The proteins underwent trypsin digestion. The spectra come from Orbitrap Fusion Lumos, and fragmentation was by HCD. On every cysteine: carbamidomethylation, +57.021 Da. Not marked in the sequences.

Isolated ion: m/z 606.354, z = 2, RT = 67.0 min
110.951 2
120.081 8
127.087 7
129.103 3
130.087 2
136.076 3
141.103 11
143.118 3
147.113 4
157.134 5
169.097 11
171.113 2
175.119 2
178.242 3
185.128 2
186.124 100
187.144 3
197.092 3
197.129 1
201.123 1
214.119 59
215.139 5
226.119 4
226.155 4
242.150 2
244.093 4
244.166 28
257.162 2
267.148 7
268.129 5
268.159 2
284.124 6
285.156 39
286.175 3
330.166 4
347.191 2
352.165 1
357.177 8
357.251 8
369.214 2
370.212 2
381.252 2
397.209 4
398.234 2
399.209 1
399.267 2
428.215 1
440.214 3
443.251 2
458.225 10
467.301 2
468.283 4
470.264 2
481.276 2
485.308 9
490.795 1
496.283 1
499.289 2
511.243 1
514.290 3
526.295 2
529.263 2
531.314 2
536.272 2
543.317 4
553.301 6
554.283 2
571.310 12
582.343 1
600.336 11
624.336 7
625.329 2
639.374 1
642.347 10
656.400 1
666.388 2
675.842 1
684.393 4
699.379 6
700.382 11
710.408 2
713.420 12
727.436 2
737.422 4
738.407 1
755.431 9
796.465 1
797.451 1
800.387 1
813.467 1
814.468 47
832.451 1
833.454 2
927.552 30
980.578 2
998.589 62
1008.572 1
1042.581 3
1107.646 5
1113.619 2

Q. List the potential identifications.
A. NVAITLDQLPK (prob. 99%)

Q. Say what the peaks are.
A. y1 = 147.113 | y2 = 244.166 | y3 = 357.251 | y4 = 485.308 | y5 = 600.336 | y6 = 713.420 | y7 = 814.468 | y8 = 927.552 | y9 = 998.589 | b2 = 214.119 | b3 = 285.156 | b5 = 499.289 | y1-H2O = 129.103 | y1-NH3 = 130.087 | y2-H2O = 226.155 | y4-H2O = 467.301 | y4-NH3 = 468.283 | y7-H2O = 796.465 | y9-H2O = 980.578 | y9-H2O 2+ = 490.795 | b2-NH3 = 197.092 | b3-H2O = 267.148 | b3-NH3 = 268.129 | b5-H2O = 481.276 | a2 = 186.124 | a3 = 257.162 | int(VA-CO) = 143.118 | int(AI-CO) = 157.134 | int(VA) = 171.113 | int(AI) = 185.128 | int(IT-CO) = 187.144 | int(IT-H2O) = 197.129 | int(IT) = 215.139 | int(QL) = 242.150 | int(DQ) = 244.093 | int(AIT) = 286.175 | int(TLD) = 330.166 | int(LDQ) = 357.177 | int(ITLD) = 443.251 | int(TLDQ) = 458.225 | int(LDQL) = 470.264

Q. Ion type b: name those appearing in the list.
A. b2, b3 and b5.